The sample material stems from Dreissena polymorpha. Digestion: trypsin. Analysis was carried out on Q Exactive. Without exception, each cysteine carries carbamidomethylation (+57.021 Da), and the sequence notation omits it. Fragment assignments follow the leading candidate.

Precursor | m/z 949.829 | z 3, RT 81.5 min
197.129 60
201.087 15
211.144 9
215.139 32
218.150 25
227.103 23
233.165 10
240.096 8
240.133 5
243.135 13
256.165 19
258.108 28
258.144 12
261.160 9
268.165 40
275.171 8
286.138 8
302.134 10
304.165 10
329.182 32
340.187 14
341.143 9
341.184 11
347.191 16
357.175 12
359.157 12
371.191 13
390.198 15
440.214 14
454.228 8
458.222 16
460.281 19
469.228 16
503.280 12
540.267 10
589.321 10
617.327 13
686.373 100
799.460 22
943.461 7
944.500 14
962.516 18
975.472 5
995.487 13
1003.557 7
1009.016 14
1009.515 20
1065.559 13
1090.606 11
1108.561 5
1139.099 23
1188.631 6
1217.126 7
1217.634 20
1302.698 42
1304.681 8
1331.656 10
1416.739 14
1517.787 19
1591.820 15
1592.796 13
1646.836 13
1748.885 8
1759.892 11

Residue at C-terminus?
K, that is, lysine.

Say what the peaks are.
686.37 y6, 197.13 b2-H2O, 1302.70 y11, 268.17 b3-H2O, 329.18 y3-H2O, 215.14 b2, 258.11 internal EQ, 218.15 y2, 227.10 internal PE, 1139.10 y19++, 799.46 y7, 1217.63 y21++ 13C, 1009.52 y17++ 13C, 460.28 y4, 1517.79 y13, 962.52 y8, 347.19 y3, 469.23 internal PEIE, 201.09 internal AE, 944.50 y16++, 1009.02 y17++, 1416.74 y12, 340.19 internal LPE, 1646.84 y14, 1065.56 y18++, 371.19 internal LEQ, 243.14 internal LE, 617.33 internal PDKYL, 359.16 internal TAEG, 357.18 internal AEGV, 1090.61 y9, 341.18 internal PDK, 1759.89 y15, 540.27 internal PEIEA, 302.13 internal TAE, 233.17 internal FL-CO, 304.17 internal GVF, 589.32 y5, 261.16 internal FL, 211.14 internal LP, 286.14 internal EGV, 454.23 b5-H2O, 240.10 internal EQ-H2O, 1217.13 y21++, 1188.63 y20++

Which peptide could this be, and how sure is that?
ITAEGVFLEQLETNPDKYLPEIEAK [99%]

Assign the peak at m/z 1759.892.
m/z 1759.892 represents y15, namely the last 15 residues (LETNPDKYLPEIEAK), charge 1+.

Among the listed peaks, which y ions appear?
y2, y3, y4, y5, y6, y7, y8, y9, y11, y12, y13, y14, y15, y16, y17, y18, y19, y20 and y21.

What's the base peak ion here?
m/z 686.373: y6, the last 6 residues (PEIEAK), charge 1+.